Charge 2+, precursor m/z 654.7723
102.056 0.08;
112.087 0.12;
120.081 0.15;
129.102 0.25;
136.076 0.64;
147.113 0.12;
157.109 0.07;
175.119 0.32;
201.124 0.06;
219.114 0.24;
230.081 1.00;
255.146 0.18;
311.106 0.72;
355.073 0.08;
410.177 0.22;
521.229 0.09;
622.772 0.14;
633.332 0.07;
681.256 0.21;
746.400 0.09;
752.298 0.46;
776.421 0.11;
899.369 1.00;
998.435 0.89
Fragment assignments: y1 at 175.119, y4 at 521.229, y5 at 681.256, y6 at 752.298, y7 at 899.369, y8 at 998.435, b2 at 311.106, b3 at 410.177, y1-H2O at 157.109, parent-CH4SO 2+ at 622.772, int(FA) at 219.114, imm. R-NH3 at 112.087, imm. F at 120.081, imm. Y at 136.076
Candidate sequences:
1. YM(ox)VFAC(cam)SD(cam)SR	likely
Observed mass: 1307.530 Da

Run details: The specimen is from Arabidopsis thaliana. Experimental condition: material: seedlings; time: 14 days; extract: anti-GFP co-immunoprecipitate. Protein cleavage by trypsin. Which instrument? Q Exactive. Where isotope peaks gave a fragment's charge, it was converted to its singly charged m/z.